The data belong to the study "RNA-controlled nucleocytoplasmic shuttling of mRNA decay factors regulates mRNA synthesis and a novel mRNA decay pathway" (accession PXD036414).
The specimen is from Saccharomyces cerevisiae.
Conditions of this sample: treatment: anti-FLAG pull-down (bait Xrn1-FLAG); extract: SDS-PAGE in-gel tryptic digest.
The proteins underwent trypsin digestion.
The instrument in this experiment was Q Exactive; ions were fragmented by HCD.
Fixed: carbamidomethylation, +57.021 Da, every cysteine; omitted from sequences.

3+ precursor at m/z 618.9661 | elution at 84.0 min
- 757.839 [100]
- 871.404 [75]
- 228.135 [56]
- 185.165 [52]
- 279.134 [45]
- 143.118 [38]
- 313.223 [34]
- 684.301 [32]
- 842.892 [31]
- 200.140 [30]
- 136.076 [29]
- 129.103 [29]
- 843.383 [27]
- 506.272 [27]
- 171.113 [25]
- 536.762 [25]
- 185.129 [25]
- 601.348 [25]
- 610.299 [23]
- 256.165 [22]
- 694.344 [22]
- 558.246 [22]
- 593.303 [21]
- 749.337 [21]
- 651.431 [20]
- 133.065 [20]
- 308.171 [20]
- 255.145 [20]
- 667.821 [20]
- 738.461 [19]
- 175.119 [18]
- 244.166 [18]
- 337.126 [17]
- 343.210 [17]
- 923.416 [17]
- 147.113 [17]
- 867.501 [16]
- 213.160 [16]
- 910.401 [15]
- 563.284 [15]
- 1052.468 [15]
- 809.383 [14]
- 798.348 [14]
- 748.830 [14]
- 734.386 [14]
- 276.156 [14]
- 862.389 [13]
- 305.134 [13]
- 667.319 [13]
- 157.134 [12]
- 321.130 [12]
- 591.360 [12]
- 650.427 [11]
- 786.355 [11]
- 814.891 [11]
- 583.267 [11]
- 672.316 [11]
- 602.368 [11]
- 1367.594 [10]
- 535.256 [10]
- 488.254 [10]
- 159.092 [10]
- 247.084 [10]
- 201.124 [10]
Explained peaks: y1 +K = 147.113, y2 +E = 276.156, y4 +CV = 535.256, y5 +H = 672.316, y6 +N = 786.355, y7 +H = 923.416, y8 +E = 1052.468, y11 +SDI = 1367.594, y11 2+ = 684.301, y12 2+ +F = 757.839, y14 2+ +GI = 842.892, y15 2+ +G = 871.404, b2 +LG = 171.113, b3 +G = 228.135, y1-H2O = 129.103, y12-H2O 2+ = 748.830, a2 = 143.118, a3 = 200.140, y12-H2O 2+ isotope = 749.337
Possible identities:
  LGGIFSDIEHNHCVEK 99%
PTMs: only the fixed ones
Molecular formula: C80H123N23O26S
Monoisotopic mass: 1853.8730 Da
Cleavages seen: 12 of 15
Protein: 5'-3' exoribonuclease 1 (XRN1, P22147)
Protein positions: 693-708
Protein's organism: Saccharomyces cerevisiae
Residues the ladder does not order: S6-I8, C13-V14